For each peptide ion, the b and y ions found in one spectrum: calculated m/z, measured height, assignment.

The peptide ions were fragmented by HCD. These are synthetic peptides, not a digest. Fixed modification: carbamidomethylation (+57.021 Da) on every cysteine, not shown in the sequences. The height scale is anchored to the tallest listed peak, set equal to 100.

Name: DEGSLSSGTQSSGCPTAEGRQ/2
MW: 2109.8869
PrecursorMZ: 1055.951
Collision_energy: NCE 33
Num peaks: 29
147.076 4 y1
245.077 24 b2
302.098 20 b3
303.178 6 y2
360.199 58 y3
389.130 29 b4
489.242 33 y4
502.214 7 b5
560.279 26 y5
589.246 8 b6
661.326 8 y6
676.278 2 b7
718.315 1 y14(2+)
733.300 2 b8
758.379 100 y7
805.347 2 y16(2+)
834.348 3 b9
861.889 1 y17(2+)
918.410 16 y8
962.406 2 b10
975.431 31 y9
1049.438 2 b11
1062.463 30 y10
1149.495 38 y11
1277.554 15 y12
1378.602 7 y13
1435.623 11 y14
1522.655 7 y15
1609.687 6 y16

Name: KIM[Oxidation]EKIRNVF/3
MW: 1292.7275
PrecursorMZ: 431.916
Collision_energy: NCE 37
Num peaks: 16
166.086 100 y1
195.114 3 b3(2+)
242.186 5 b2
265.155 5 y2
380.225 4 b6(2+)
388.742 8 y6(2+)
458.276 5 b7(2+)
515.297 13 b8(2+)
518.264 9 b4
526.781 9 y8(2+)
535.299 29 y4
646.359 1 b5
648.383 33 y5
759.443 2 b6
776.478 14 y6
905.520 16 y7

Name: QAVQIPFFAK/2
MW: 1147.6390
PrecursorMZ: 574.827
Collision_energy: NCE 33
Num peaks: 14
147.113 13 y1
200.103 21 b2
218.150 17 y2
299.171 28 b3
305.173 6 y5(2+)
365.218 22 y3
427.230 3 b4
512.287 7 y4
540.314 1 b5
609.340 100 y5
722.424 20 y6
850.482 11 y7
949.551 13 y8
1020.588 3 y9

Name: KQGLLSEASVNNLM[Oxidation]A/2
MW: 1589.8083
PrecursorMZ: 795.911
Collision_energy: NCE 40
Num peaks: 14
237.090 100 y2
257.161 16 b2
314.182 7 b3
350.174 16 y3
427.266 17 b4
457.751 6 b9(2+)
540.350 24 b5
627.382 10 b6
756.425 16 b7
827.462 19 b8
914.494 22 b9
1013.563 11 b10
1127.605 11 b11
1241.648 6 b12

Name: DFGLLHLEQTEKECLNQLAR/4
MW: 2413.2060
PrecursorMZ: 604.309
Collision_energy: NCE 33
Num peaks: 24
175.119 66 y1
246.156 34 y2
263.103 50 b2
320.124 20 b3
359.240 44 y3
487.299 31 y4
546.292 6 b5
566.301 38 y9(2+)
601.342 58 y5
623.648 77 y15(3+)
630.822 6 y10(2+)
642.317 25 b11(2+)
661.342 30 y16(3+)
681.346 28 y11(2+)
706.364 8 b12(2+)
714.426 25 y6
718.044 100 y18(3+)
745.375 22 y12(2+)
809.896 39 y13(2+)
866.438 80 y14(2+)
874.456 55 y7
934.968 33 y15(2+)
1003.499 62 y8
1131.594 22 y9

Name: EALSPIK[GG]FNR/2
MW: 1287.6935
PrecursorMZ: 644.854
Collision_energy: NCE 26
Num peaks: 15
175.119 4 y1
201.087 21 b2
289.162 4 y2
314.171 16 b3
401.203 11 b4
436.230 15 y3
444.756 56 y6(2+)
488.272 34 y7(2+)
544.814 18 y8(2+)
580.333 4 y9(2+)
678.368 14 y4
791.452 4 y5
888.505 100 y6
975.537 46 y7
1088.621 9 y8

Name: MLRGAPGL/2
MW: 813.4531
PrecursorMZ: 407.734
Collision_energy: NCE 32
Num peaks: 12
132.102 27 y1
189.123 3 y2
245.132 2 b2
265.149 3 b5(2+)
286.176 32 y3
313.676 5 b6(2+)
401.233 9 b3
458.254 16 b4
529.292 100 b5
570.336 16 y6
626.344 1 b6
683.366 79 b7

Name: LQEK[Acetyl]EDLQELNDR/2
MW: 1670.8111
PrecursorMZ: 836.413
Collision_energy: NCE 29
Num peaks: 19
175.119 29 y1
242.150 73 b2
290.146 15 y2
371.193 31 b3
404.189 39 y3
517.273 33 y4
541.298 13 b4
646.315 51 y5
651.320 6 y10(2+)
670.341 4 b5
774.374 56 y6
785.368 10 b6
887.458 50 y7
898.452 4 b7
1002.485 77 y8
1131.528 99 y9
1155.553 3 b9
1301.633 55 y10
1430.676 100 y11